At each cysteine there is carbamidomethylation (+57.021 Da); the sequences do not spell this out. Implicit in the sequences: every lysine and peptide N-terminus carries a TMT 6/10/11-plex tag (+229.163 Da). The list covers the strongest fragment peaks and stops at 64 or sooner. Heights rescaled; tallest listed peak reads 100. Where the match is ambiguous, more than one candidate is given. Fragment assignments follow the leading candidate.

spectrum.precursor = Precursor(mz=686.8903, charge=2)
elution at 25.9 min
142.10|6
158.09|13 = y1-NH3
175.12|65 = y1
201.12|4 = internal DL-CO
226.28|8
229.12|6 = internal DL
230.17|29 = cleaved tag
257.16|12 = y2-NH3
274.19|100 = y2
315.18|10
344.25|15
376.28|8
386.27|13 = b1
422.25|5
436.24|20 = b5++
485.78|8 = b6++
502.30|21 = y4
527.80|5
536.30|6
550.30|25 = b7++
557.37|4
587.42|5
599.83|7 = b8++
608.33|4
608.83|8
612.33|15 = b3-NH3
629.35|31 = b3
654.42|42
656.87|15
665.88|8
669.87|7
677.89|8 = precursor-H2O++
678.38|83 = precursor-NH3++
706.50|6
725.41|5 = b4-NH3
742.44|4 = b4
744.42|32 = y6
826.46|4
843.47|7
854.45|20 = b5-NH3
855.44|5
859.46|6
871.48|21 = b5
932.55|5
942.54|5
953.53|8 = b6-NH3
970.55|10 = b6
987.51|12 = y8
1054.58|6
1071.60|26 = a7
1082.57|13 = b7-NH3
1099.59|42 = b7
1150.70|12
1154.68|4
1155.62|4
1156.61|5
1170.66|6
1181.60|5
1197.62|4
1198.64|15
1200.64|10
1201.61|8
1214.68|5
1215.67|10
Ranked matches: {"RQDLEVEVR": 0.99}
PTMs: only the fixed ones
Chemical formula: C55[13C]4H102N17[15N]O19
Calculated mass: 1371.7673 Da
Mass error: -0.9 ppm
Share of listed intensity explained: 69%
Organism: Homo sapiens
Order taken from the database: Q2-D3

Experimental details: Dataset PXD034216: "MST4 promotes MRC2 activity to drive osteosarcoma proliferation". Derived from Homo sapiens. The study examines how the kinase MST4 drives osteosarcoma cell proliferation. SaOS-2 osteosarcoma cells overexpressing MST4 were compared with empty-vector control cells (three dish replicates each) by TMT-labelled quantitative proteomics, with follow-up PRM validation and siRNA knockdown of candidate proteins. Experimental condition: strain: SaOS-2; material: osteosarcoma cells; tmt mix: MST4 overexpression and empty vector control, three replicates each. The sample was digested using trypsin. How were the spectra acquired? On Orbitrap Fusion, using HCD.